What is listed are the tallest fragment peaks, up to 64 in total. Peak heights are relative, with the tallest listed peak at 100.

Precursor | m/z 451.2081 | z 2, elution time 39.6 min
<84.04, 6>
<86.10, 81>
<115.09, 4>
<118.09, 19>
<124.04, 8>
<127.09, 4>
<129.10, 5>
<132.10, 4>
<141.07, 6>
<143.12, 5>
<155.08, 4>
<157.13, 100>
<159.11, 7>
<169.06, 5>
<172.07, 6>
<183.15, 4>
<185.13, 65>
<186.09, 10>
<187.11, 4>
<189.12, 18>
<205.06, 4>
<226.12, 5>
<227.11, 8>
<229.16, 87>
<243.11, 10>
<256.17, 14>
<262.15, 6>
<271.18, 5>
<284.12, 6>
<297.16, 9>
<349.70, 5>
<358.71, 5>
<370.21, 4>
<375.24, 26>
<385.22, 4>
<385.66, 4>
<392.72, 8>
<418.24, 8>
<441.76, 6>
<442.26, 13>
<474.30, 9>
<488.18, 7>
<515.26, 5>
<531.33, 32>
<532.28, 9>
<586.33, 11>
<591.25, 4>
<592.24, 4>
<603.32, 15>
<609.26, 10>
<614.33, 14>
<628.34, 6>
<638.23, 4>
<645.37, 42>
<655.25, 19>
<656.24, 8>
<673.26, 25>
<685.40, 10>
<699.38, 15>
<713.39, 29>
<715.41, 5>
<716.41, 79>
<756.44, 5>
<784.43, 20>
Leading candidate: GM[Oxidation]GPEGQPL
Confidence: secure
Modifications: oxidation on M2
Mass error: +0.6 ppm
Bonds covered: 4 of 8
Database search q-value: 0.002
From protein: Major vault protein (MVP, Q14764)
Location: 850-858
Taxon: Homo sapiens
Peak labels: 132.10 = y1, 229.16 = y2, 205.06 = b2, 488.18 = b5, 673.26 = b7, 141.07 = b2-CH4SO, 609.26 = b7-CH4SO, 655.25 = b7-H2O, 284.12 = int. GPE, 84.04 = immonium E-H2O, 86.10 = immonium L/I
Looks chimeric with: ALANGVSRI, charge 2, m/z 450.77; its peaks: 185.13 = b2, 256.17 = b3, 370.21 = b4, 375.24 = y3, 474.30 = y4, 531.33 = y5, 645.37 = y6, 716.41 = y7

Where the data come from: Species sampled: Homo sapiens. No protease was used to prepare these peptides. Fragment spectra were generated by HCD and measured on Orbitrap Fusion.